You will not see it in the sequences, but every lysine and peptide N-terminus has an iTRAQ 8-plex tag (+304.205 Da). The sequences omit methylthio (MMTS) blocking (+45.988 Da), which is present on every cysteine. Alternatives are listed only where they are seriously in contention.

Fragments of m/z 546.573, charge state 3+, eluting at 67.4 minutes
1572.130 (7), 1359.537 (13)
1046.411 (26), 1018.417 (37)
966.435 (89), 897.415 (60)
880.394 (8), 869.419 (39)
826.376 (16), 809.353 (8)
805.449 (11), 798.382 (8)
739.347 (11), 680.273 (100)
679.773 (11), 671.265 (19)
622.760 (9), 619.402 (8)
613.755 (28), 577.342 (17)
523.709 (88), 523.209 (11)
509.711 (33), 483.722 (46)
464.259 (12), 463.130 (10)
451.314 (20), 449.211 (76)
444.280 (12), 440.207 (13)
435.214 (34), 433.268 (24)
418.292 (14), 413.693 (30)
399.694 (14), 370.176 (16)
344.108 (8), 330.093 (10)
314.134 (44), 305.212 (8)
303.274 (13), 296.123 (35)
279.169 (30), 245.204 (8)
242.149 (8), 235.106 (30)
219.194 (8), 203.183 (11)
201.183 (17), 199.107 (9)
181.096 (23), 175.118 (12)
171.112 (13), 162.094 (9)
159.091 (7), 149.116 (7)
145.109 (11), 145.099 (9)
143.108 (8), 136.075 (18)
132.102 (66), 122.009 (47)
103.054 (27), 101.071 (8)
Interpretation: RCESACPTDFL
Match confidence: very high, 99%
Explained intensity: 57%
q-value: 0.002
Peptide ends: one end was not made by the enzyme
Peak assignments: 132.10 (y1), 171.11 (int(PT-CO)), 181.10 (int(PT-H2O)), 199.11 (int(PT)), 279.17 (y2), 296.12 (int(PTD-H2O)), 305.21 (tag ion), 314.13 (int(PTD)), 370.18 (b3 2+), 413.69 (b4 2+), 440.21 (b5-H2O 2+), 449.21 (b5 2+), 463.13 (int(CPTD)), 523.71 (b6 2+), 613.76 (b8-H2O 2+), 622.76 (b8 2+), 671.27 (b9-H2O 2+), 680.27 (b9 2+), 739.35 (b3), 798.38 (a4), 809.35 (b4-NH3), 826.38 (b4), 869.42 (a5), 880.39 (b5-NH3), 897.42 (b5), 1018.42 (a6), 1046.41 (b6), 1359.54 (b9)

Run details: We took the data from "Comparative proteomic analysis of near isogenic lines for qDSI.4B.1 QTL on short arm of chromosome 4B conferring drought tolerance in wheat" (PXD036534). The biological material was derived from Triticum aestivum. Near-isogenic wheat lines differing at the drought tolerance QTL qDSI.4B.1 on chromosome 4BS (tolerant versus susceptible isolines) were grown under well-watered or drought stress conditions, and flag leaves were sampled 7 days after anthesis. Leaf proteomes were compared by iTRAQ 8-plex labelling to find proteins behind the tolerance, with three biological replicates. Experimental condition: strain: near-isogenic line pair qDSI.4B.1-8; material: flag leaf; time: 7 days after anthesis; fraction: 8. The protein sample was treated with trypsin for digestion. Measured on Q Exactive HF.